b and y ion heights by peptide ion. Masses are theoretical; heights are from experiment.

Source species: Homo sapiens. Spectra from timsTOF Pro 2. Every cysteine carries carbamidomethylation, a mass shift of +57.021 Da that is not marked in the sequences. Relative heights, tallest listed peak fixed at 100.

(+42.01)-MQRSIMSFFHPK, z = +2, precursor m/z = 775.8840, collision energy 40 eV
789.375 | 100% "b(6)"; 1006.518 | 94% "y(8)"; 528.293 | 88% "y(4)"; 381.224 | 85% "y(3)"; 244.166 | 73% "y(2)"; 1307.602 | 66% "b(10)"
1170.543 | 64% "b(9)"; 1023.475 | 60% "b(8)"; 762.393 | 55% "y(6)"; 658.334 | 39% "b(5)"

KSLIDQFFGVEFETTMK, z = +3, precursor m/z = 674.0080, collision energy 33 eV
832.456 | 100% "b(7)"; 756.360 | 99% "y(6)"; 885.402 | 65% "y(7)"; 1036.546 | 57% "b(9)"; 557.329 | 50% "b(5)"; 685.388 | 41% "b(6)"
979.525 | 39% "b(8)"; 632.832 | 39% "b(11)++"; 492.739 | 38% "y(8)++"; 1041.492 | 36% "y(9)"; 594.784 | 34% "y(10)++"; 518.777 | 33% "b(9)++"
609.291 | 30% "y(5)"; 480.249 | 30% "y(4)"; 821.412 | 29% "b(14)++"; 278.153 | 26% "y(2)"; 442.302 | 26% "b(4)"; 984.471 | 23% "y(8)"
568.311 | 20% "b(10)++"; 1135.615 | 17% "b(10)"; 1188.561 | 17% "y(10)"; 1264.657 | 15% "b(11)"; 379.201 | 6% "y(3)"

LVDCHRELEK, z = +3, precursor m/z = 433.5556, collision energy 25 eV
593.288 | 100% "y(9)++"; 543.753 | 60% "y(8)++"; 512.256 | 58% "b(8)++"; 518.282 | 51% "y(4)"; 455.714 | 49% "b(7)++"; 486.240 | 47% "y(7)++"
674.383 | 38% "y(5)"; 389.239 | 30% "y(3)"; 811.442 | 28% "y(6)"; 1086.500 | 27% "y(8)"; 276.155 | 8% "y(2)"

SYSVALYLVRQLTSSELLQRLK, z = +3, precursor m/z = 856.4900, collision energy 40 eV
974.073 | 100% "y(16)++"; 251.103 | 86% "b(2)"; 1012.557 | 83% "b(18)++"; 1066.134 | 82% "y(18)++"; 697.396 | 75% "b(12)++"; 835.999 | 75% "y(14)++"
1159.184 | 75% "y(20)++"; 1030.615 | 71% "y(17)++"; 437.203 | 68% "b(4)"; 786.465 | 66% "y(13)++"; 338.135 | 63% "b(3)"; 621.324 | 60% "b(6)"
899.567 | 55% "y(7)"; 657.441 | 54% "y(5)"; 1280.700 | 51% "b(11)"; 644.385 | 49% "y(11)++"

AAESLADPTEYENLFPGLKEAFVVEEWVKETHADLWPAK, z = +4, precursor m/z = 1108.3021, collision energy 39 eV
1296.647 | 100% "b(24)++"; 472.240 | 97% "b(5)"; 543.277 | 84% "b(6)"; 658.304 | 76% "b(7)"; 272.124 | 71% "b(3)"; 790.915 | 58% "y(13)++"
1504.680 | 52% "b(14)"; 755.357 | 34% "b(8)"; 1632.311 | 31% "b(29)++"; 856.405 | 28% "b(9)"; 1651.749 | 19% "b(15)"

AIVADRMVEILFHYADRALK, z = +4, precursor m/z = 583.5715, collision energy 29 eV
617.341 | 100% "y(10)++"; 836.462 | 72% "y(7)"; 787.938 | 70% "y(13)++"; 673.399 | 69% "y(6)"; 602.362 | 68% "y(5)"; 260.197 | 66% "y(2)"
284.197 | 61% "b(3)"; 865.458 | 60% "b(15)++"; 487.264 | 49% "y(8)++"; 738.404 | 49% "y(12)++"; 487.335 | 48% "y(4)"; 1001.022 | 45% "b(17)++"
560.799 | 41% "y(9)++"; 973.521 | 39% "y(8)"; 985.514 | 26% "b(9)"; 1120.590 | 26% "y(9)"; 379.205 | 5% "b(7)++"

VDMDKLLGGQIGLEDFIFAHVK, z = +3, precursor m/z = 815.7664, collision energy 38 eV
714.430 | 100% "y(6)"; 872.475 | 100% "y(16)++"; 529.271 | 95% "b(10)++"; 1218.652 | 92% "y(10)"; 787.422 | 79% "y(14)++"; 553.287 | 76% "y(9)++"
601.346 | 75% "y(5)"; 735.387 | 74% "b(14)++"; 1116.098 | 72% "y(20)++"; 1275.673 | 72% "y(11)"; 1050.578 | 71% "y(19)++"; 976.525 | 69% "y(8)"
1100.559 | 69% "b(20)++"; 694.882 | 68% "y(12)++"; 1170.619 | 68% "b(11)"; 431.253 | 62% "y(7)++"; 861.498 | 60% "y(7)"; 454.277 | 60% "y(4)"
614.324 | 57% "b(12)++"; 1150.093 | 57% "b(21)++"; 1057.535 | 56% "b(10)"; 589.265 | 56% "b(5)"; 993.065 | 56% "y(18)++"; 1388.757 | 56% "y(12)"
461.170 | 55% "b(4)"; 792.901 | 52% "b(15)++"; 1227.640 | 52% "b(12)"; 929.476 | 48% "b(9)"; 1173.612 | 48% "y(21)++"; 815.433 | 40% "b(7)"
872.455 | 40% "b(8)"; 922.977 | 40% "b(17)++"; 638.340 | 36% "y(11)++"; 1105.568 | 36% "y(9)"; 702.349 | 34% "b(6)"

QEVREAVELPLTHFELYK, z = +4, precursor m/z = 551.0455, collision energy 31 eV
937.478 | 100% "y(7)"; 527.780 | 93% "b(9)++"; 469.243 | 90% "y(7)++"; 751.902 | 88% "b(13)++"; 418.719 | 77% "y(6)++"; 525.785 | 74% "y(8)++"
630.853 | 71% "y(10)++"; 574.311 | 68% "y(9)++"; 310.176 | 67% "y(2)"; 552.303 | 58% "y(4)"; 471.238 | 52% "b(8)++"; 1147.615 | 51% "y(9)"
642.321 | 43% "b(5)"; 1054.553 | 37% "b(9)"; 699.371 | 37% "y(5)"; 423.260 | 33% "y(3)"; 513.278 | 33% "b(4)"; 1050.562 | 31% "y(8)"
941.469 | 29% "b(8)"; 836.430 | 29% "y(6)"; 713.358 | 19% "b(6)"; 812.426 | 15% "b(7)"; 889.957 | 7% "b(15)++"

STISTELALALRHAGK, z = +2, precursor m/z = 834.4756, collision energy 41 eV
752.453 | 100% "y(7)"; 916.499 | 74% "b(9)"; 865.537 | 62% "y(8)"; 1049.658 | 59% "y(10)"; 1256.721 | 40% "b(12)"; 681.415 | 40% "y(6)"
275.171 | 39% "y(3)"; 732.377 | 39% "b(7)"; 1178.700 | 34% "y(11)"; 936.574 | 30% "y(9)"; 1366.780 | 30% "y(13)"